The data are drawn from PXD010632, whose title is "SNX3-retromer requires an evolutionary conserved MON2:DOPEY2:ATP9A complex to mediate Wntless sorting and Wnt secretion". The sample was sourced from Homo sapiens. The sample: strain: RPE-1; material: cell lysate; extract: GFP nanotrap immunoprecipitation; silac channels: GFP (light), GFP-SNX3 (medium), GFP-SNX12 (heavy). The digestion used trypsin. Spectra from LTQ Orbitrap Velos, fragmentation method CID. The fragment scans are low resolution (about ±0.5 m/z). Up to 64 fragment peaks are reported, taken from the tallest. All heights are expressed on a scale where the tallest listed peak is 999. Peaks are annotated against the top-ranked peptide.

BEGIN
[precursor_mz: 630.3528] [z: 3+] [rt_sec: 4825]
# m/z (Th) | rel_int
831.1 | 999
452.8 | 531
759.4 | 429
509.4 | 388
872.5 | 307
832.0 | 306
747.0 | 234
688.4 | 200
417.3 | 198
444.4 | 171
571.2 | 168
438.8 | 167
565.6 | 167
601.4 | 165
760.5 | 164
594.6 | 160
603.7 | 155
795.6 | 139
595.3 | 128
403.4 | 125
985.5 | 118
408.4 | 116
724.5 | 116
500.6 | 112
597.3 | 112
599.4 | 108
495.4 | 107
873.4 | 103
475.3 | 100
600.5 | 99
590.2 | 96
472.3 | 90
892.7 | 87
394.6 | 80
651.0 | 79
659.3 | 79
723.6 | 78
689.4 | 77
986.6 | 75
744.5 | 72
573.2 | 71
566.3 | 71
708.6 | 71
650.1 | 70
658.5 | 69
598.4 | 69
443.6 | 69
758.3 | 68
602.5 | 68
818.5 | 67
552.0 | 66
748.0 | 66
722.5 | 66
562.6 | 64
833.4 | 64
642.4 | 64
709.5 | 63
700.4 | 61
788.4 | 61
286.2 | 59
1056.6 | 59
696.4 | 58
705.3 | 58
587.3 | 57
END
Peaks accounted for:
- 417.3: b7(2+)
- 452.8: b8(2+)
- 509.4: b9(2+)
- 565.6: b10(2+)
- 597.3: y11(2+)
- 601.4: b11(2+)
- 688.4: y6
- 689.4: y6 isotope
- 696.4: b6
- 724.5: b13-H2O(2+)
- 759.4: y7
- 760.5: y7 isotope
- 795.6: y14(2+)
- 818.5: b15(2+)
- 833.4: b7
- 872.5: y8
- 873.4: y8 isotope
- 985.5: y9
- 986.6: y9 isotope
- 1056.6: y10
Putative peptide: NGQTR[+10.0083]EHALLAYTLGVK[+8.0142], probability 0.99
Mods: a heavy SILAC label on R5 and a heavy SILAC label on K17; Molecular formula: C70[13C]12H135N19[15N]6O25; Bonds covered: 8 of 16; Measured neutral mass: 1888.037 Da